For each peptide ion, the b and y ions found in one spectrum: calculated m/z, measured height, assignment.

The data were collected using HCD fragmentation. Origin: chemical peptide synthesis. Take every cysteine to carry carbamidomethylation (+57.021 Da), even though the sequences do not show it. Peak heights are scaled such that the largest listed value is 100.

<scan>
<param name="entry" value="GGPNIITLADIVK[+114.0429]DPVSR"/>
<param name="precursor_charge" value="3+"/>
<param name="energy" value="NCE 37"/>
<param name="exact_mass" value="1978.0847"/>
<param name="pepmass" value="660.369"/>
<masses>458.272 815.437 914.505 212.103 573.299 1142.616 1213.654 1027.589 439.230 175.119 326.146 457.756 514.298 262.151 1326.738 408.222 1427.785 552.314 714.396 952.510 361.219 837.483 115.050</masses>
<heights>100 43 40 30 25 19 19 12 10 8 8 8 8 7 6 5 5 4 3 3 2 2 1</heights>
<annotation>"y4" "y6" "y7" "b3" "y5" "y9" "y10" "y8" "b5" "y1" "b4" "y7^2+" "y8^2+" "y2" "y11" "y6^2+" "y12" "b6" "y12^2+" "b10" "y3" "b9" "b2"</annotation>
</scan>

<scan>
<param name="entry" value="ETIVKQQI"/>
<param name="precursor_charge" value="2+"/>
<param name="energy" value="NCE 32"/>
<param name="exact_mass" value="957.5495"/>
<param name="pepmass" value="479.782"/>
<masses>516.314 615.382 132.102 231.098 728.466 388.219 260.160 699.404 827.462 344.182 364.737 414.235 443.250 350.205</masses>
<heights>100 90 60 44 33 24 17 17 14 11 5 4 3 2</heights>
<annotation>"y4" "y5" "y1" "b2" "y6" "y3" "y2" "b6" "b7" "b3" "y6^2+" "b7^2+" "b4" "b6^2+"</annotation>
</scan>

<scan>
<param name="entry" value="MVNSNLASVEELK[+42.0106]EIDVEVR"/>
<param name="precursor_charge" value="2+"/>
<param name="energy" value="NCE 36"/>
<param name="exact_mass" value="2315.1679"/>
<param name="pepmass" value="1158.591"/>
<masses>502.298 274.187 1400.727 1586.827 175.119 859.452 1657.864 1142.642 617.325 1029.557 730.409 231.116 1271.684 403.230 345.159 1499.795</masses>
<heights>100 75 66 65 64 40 40 35 31 28 27 25 24 15 14 13</heights>
<annotation>"y4" "y2" "y11" "y13" "y1" "y7" "y14" "y9" "y5" "y8" "y6" "b2" "y10" "y3" "b3" "y12"</annotation>
</scan>

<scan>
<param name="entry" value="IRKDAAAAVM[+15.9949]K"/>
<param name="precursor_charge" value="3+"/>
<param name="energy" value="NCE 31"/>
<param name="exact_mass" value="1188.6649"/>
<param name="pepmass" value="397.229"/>
<masses>535.291 292.679 464.254 294.148 147.113 513.314 257.161 584.352 398.287 393.217 606.328 399.235 655.389 328.198 363.716 797.463 270.192 726.426 448.769 677.365 896.531 232.631</masses>
<heights>100 82 76 73 72 72 58 57 51 45 44 38 35 29 27 23 20 17 11 11 7 6</heights>
<annotation>"y5" "b5^2+" "y4" "y2" "y1" "b4" "b4^2+" "b5" "b3" "y3" "y6" "b8^2+" "b6" "b6^2+" "b7^2+" "b8" "b2" "b7" "b9^2+" "y7" "b9" "y4^2+"</annotation>
</scan>

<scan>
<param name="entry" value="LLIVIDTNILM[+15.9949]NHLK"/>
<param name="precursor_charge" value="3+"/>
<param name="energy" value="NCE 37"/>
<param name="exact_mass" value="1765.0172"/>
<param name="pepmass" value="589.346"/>
<masses>227.175 771.418 1214.620 658.334 340.259 1099.593 511.299 884.502 1327.704 607.814 998.545 397.256 550.300 260.197 147.113 664.356 713.890 439.328 499.776</masses>
<heights>100 48 28 26 15 15 14 14 13 12 12 10 10 9 8 8 6 3 3</heights>
<annotation>"b2" "y6" "y10" "y5" "b3" "y9" "y4" "y7" "y11" "y10^2+" "y8" "y3" "y9^2+" "y2" "y1" "y11^2+" "y12^2+" "b4" "y8^2+"</annotation>
</scan>

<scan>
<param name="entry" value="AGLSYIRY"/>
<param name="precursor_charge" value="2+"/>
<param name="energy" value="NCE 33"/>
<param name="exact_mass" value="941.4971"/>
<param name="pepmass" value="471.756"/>
<masses>701.362 614.330 451.266 871.467 814.446 338.182 129.066 182.081 242.150 329.182</masses>
<heights>100 37 26 16 9 8 7 6 5 3</heights>
<annotation>"y5" "y4" "y3" "y7" "y6" "y2" "b2" "y1" "b3" "b4"</annotation>
</scan>

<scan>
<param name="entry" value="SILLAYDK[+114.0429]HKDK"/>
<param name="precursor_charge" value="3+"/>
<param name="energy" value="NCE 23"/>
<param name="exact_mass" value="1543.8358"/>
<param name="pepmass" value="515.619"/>
<masses>672.867 616.325 201.123 559.783 314.207 524.265 427.292</masses>
<heights>100 28 16 15 6 3 1</heights>
<annotation>"y10^2+" "y9^2+" "b2" "y8^2+" "b3" "y7^2+" "b4"</annotation>
</scan>

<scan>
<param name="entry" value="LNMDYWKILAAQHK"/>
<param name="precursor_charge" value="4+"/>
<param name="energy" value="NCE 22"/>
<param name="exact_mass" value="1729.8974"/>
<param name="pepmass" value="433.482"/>
<masses>686.872 501.931 539.945 554.305 629.359 228.134 547.827 667.389 483.267 419.908 458.251 752.392 454.787 528.938 334.198 277.656 390.740 780.473 284.172 412.230 951.439 242.137 147.113 474.202 476.223 532.765 365.554 908.568 1064.523 359.175 823.344</masses>
<heights>100 80 79 44 36 24 24 21 20 18 14 13 12 11 9 7 7 7 6 6 6 5 4 3 3 3 2 2 2 1 1</heights>
<annotation>"y11^2+" "y12^3+" "y13^3+" "y5" "y10^2+" "b2" "y9^2+" "y6" "y4" "y10^3+" "y11^3+" "y12^2+" "y8^2+" "b13^3+" "y6^2+" "y5^2+" "y7^2+" "y7" "y2" "y3" "b7" "y4^2+" "y1" "b4" "b7^2+" "b8^2+" "y9^3+" "y8" "b8" "b3" "b6"</annotation>
</scan>